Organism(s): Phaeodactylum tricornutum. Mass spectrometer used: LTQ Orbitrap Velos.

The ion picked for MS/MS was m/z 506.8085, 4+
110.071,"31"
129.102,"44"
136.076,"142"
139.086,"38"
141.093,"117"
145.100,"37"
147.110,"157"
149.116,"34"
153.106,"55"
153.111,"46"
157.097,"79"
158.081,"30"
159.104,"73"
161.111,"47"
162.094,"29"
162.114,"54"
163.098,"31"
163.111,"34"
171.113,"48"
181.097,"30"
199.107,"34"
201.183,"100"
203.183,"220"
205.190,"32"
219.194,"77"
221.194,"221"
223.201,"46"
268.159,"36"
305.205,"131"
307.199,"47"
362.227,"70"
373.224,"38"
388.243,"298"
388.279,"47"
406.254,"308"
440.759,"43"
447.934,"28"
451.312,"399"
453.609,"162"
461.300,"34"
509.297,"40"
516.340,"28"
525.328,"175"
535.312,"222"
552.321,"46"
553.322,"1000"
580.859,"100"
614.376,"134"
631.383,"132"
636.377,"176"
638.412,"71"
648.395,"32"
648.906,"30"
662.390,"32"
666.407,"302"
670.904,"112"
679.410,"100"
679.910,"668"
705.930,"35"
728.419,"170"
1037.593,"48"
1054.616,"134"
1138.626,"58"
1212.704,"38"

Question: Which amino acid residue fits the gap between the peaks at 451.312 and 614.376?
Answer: Gap of 163.064 observed, consistent with residue mass 163.063 for tyrosine (Y).

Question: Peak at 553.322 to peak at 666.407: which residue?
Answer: Observed difference: 113.085. Matching residue: leucine or isoleucine (L/I). Residue mass: 113.084.

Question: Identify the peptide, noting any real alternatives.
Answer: (itraq8)-TFLPTK(itraq8)NYK(itraq8) - high, 99%

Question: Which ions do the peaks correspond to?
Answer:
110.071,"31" [?]
129.102,"44" [?]
136.076,"142" [Y immonium]
139.086,"38" [?]
141.093,"117" [?]
145.100,"37" [?]
147.110,"157" [?]
149.116,"34" [?]
153.106,"55" [?]
153.111,"46" [?]
157.097,"79" [?]
158.081,"30" [?]
159.104,"73" [?]
161.111,"47" [?]
162.094,"29" [?]
162.114,"54" [?]
163.098,"31" [?]
163.111,"34" [?]
171.113,"48" [internal-PT-CO]
181.097,"30" [internal-PT-H2O]
199.107,"34" [internal-PT]
201.183,"100" [?]
203.183,"220" [?]
205.190,"32" [?]
219.194,"77" [?]
221.194,"221" [?]
223.201,"46" [?]
268.159,"36" [?]
305.205,"131" [cleaved tag]
307.199,"47" [?]
362.227,"70" [?]
373.224,"38" [?]
388.243,"298" [?]
388.279,"47" [?]
406.254,"308" [b1]
440.759,"43" [?]
447.934,"28" [?]
451.312,"399" [y1]
453.609,"162" [y6³⁺]
461.300,"34" [?]
509.297,"40" [?]
516.340,"28" [?]
525.328,"175" [a2]
535.312,"222" [b2-H2O]
552.321,"46" [?]
553.322,"1000" [b2]
580.859,"100" [y4²⁺]
614.376,"134" [y2]
631.383,"132" [y5²⁺]
636.377,"176" [?]
638.412,"71" [a3]
648.395,"32" [b3-H2O]
648.906,"30" [b6²⁺]
662.390,"32" [?]
666.407,"302" [b3]
670.904,"112" [y6-H2O²⁺]
679.410,"100" [?]
679.910,"668" [y6²⁺]
705.930,"35" [b7²⁺]
728.419,"170" [y3]
1037.593,"48" [?]
1054.616,"134" [?]
1138.626,"58" [?]
1212.704,"38" [?]